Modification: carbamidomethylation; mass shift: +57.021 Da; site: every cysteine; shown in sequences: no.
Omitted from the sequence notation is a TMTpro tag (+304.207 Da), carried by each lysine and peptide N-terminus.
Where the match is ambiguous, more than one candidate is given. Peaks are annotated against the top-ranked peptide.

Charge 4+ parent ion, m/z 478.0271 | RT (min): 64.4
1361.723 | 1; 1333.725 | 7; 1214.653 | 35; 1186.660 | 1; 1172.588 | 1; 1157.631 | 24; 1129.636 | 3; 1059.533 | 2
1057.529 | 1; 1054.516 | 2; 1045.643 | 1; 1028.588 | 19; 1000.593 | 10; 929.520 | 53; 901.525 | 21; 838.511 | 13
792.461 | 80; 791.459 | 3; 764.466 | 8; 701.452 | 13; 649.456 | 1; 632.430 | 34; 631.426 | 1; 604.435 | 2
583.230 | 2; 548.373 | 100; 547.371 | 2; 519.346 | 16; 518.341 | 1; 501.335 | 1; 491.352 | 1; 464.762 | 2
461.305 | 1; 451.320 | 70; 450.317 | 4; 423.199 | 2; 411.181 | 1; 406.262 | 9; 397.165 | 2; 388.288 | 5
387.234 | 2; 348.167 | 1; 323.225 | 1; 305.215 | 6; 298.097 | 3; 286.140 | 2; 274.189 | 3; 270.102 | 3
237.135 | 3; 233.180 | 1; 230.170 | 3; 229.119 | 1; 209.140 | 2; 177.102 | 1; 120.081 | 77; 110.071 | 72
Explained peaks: y1 +K 451.320 | y2 +P 548.373 | b1 +T 406.262 | b2 +I 519.346 | b3 +I 632.430 | b4 +C 792.461 | b5 +H 929.520 | b6 +V 1028.588 | b7 +E 1157.631 | b8 +G 1214.653 | b9 +F 1361.723 | b2-H2O 501.335 | a2 491.352 | a3 604.435 | a4 764.466 | a5 901.525 | a6 1000.593 | a7 1129.636 | a8 1186.660 | a9 1333.725 | internal HV-CO 209.140 | internal VE 229.119 | internal HV 237.135 | internal CH-CO 270.102 | internal VEG 286.140 | internal CH 298.097 | internal CHV 397.165 | internal ICH 411.181 | internal HVEG 423.199 | immonium H 110.071 | immonium F 120.081 | tag ion 305.215
Ranked matches:
1) TIICHVEGFPK [0.99]
Monoisotopic mass: 1908.0788 Da
Protein: CD166 antigen (Alcam, O35112)
Location: 432-442
Taxon: Rattus norvegicus
Neutral mass: 1908.079 Da
Order not shown by the fragments: none

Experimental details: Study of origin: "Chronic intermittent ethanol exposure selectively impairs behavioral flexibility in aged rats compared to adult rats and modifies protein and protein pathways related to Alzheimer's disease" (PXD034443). Species of origin: Rattus norvegicus. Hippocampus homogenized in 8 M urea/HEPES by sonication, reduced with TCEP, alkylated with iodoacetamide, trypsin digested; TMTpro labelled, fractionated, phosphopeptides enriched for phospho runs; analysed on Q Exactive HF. Conditions of this sample: material: hippocampus; time: young adult (8 weeks old at start); tmt mix: ethanol gavage and water gavage rats; fraction: 10. Protein digestion was performed with trypsin. Analysis was carried out on Q Exactive HF.